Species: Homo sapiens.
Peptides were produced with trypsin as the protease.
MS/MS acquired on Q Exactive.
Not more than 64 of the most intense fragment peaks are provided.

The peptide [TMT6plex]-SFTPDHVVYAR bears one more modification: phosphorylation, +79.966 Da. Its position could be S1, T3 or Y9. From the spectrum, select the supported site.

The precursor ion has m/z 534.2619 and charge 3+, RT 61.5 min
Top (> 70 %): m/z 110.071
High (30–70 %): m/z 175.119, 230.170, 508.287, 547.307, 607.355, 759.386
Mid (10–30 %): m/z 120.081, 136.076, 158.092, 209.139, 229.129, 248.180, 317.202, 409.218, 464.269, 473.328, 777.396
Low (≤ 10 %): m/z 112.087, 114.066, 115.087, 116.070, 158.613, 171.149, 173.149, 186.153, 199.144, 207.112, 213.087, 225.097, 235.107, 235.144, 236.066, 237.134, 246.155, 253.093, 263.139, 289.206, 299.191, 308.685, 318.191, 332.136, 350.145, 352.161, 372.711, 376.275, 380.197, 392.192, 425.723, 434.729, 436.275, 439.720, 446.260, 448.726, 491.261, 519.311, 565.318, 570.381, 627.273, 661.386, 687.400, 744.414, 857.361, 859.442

Site: T3. Peptide: [TMT6plex]-SFT[Phospho]PDHVVYAR. For b1 at 317.202 and b2 at 464.269, T3 gives a match and placement on S1 gives none. Evidence: y3 at 409.218, y4 at 508.287 and y5 at 607.355. Fits T3. Does not fit Y9.

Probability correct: 0.99
Labelled peaks: y1 175.119, y2 246.155, y3 409.218, y4 508.287, y5 607.355, y6 744.414, y6++ 372.711, y7 859.442, b1 317.202, b2 464.269, b5 857.361, y1-NH3 158.092, y2-NH3 229.129, y3-NH3 392.192, y4-NH3 491.261, b2-H2O 446.260, b3-H3PO4 547.307, b3-H2O 627.273, b5-H3PO4 759.386, b6-H3PO4++ 448.726, a1 289.206, a2 436.275, int(VV-CO) 171.149, int(VV) 199.144, int(YA-CO) 207.112, int(HV-CO) 209.139, int(PD) 213.087, int(DH-CO) 225.097, int(YA) 235.107, int(VY-CO) 235.144, int(HV) 237.134, int(DH) 253.093, int(VY) 263.139, int(PDH) 350.145, int(DHV) 352.161, imm H 110.071, imm R-NH3 112.087, imm F 120.081, imm Y 136.076, whole tag 230.170